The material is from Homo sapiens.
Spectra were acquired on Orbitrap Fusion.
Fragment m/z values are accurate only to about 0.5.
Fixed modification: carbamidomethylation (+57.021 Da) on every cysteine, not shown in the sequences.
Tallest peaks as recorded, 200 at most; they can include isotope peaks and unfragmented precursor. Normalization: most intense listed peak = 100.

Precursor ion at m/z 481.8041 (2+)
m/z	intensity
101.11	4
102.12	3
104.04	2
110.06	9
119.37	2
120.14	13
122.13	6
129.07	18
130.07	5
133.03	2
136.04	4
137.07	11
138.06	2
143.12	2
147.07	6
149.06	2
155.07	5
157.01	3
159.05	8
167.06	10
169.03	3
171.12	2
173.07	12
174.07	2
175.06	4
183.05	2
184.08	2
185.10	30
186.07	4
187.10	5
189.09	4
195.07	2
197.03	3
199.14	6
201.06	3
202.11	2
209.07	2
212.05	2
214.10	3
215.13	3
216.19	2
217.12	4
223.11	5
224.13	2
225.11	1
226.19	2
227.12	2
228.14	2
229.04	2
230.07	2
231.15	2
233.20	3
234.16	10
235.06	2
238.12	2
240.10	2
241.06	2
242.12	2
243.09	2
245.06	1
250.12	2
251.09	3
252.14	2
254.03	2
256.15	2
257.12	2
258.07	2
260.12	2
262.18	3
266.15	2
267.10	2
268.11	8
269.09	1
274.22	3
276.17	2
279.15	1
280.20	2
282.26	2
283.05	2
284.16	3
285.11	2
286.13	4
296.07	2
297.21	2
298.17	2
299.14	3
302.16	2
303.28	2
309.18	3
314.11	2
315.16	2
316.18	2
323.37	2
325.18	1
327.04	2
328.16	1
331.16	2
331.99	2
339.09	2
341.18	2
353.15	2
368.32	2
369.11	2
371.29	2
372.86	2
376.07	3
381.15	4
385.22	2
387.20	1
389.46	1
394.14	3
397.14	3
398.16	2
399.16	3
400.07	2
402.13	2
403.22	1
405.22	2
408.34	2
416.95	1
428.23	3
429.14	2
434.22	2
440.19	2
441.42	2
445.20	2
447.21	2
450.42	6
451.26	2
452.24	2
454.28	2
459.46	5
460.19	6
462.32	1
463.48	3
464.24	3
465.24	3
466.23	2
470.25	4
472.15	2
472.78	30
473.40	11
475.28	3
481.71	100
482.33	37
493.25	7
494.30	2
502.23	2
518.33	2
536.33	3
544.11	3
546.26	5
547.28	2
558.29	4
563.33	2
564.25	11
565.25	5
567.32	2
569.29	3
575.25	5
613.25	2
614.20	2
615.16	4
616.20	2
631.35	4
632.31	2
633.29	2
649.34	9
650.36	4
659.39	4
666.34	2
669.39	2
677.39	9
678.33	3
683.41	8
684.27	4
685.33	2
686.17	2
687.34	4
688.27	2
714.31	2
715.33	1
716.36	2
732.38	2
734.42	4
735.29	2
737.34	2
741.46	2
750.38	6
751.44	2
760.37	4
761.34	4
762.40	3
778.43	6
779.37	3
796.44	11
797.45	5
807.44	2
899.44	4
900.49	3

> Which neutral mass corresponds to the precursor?
Multiplying (m/z − 1.00728) by 2 gives a neutral mass of 961.594 Da.

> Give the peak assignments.
y1 +R[+10.0083] (185.10), y2 +T (286.13), y3 +L (399.16), y4 +A (470.25), y5 +V (569.29), y6 +N (683.41), y7 +L (796.44), b2 +R[+10.0083]L (280.20), b3 +N (394.14), b4 +V (493.25), b5 +A (564.25), b6 +L (677.39), b7 +T (778.43), y1-H2O (167.06), y2-H2O (268.11), y4-H2O (452.24), b2-H2O (262.18), b4-H2O (475.28), b5-H2O (546.26), b6-H2O (659.39), p-H2O++ (472.78), b4 13C (494.30), b5 13C (565.25), b6 13C (678.33), y6 13C (684.27), y7 13C (797.45)

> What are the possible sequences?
{"R[+10.0083]LNVALTR[+10.0083]": "very high, 99%"}